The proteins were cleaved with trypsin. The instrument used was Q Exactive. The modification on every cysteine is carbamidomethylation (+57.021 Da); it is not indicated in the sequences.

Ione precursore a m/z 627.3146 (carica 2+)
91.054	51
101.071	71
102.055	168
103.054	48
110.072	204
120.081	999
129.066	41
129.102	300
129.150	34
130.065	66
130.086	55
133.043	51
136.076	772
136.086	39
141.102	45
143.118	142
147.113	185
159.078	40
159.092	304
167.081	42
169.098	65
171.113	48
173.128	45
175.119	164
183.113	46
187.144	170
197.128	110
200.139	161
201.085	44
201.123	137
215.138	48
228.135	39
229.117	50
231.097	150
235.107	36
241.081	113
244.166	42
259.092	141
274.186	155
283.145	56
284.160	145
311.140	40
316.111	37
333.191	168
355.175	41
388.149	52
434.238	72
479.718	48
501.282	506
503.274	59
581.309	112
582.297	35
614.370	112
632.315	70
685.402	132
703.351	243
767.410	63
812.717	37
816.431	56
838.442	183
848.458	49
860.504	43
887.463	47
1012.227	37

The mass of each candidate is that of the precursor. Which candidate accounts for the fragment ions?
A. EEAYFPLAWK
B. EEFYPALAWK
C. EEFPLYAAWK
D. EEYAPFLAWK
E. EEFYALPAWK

Candidate E. Matched b and y ions by option: 4 for A, 5 for B, 4 for C, 3 for D and 7 for E.

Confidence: very strong, 99%
Peak annotations:
102.055  a_1+
120.081  imm F
129.102  y_1-H2O+
130.086  y_1-NH3+
136.076  imm Y
141.102  internal-PA-CO
147.113  y_1+
159.092  imm W
169.098  internal-PA
231.097  a_2+
235.107  internal-YA
241.081  b_2-H2O+
259.092  b_2+
283.145  internal-FY-CO
311.140  internal-FY
333.191  y_2+
355.175  internal-PAW
388.149  b_3-H2O+
501.282  y_4+
614.370  y_5+
685.402  y_6+
848.458  y_7+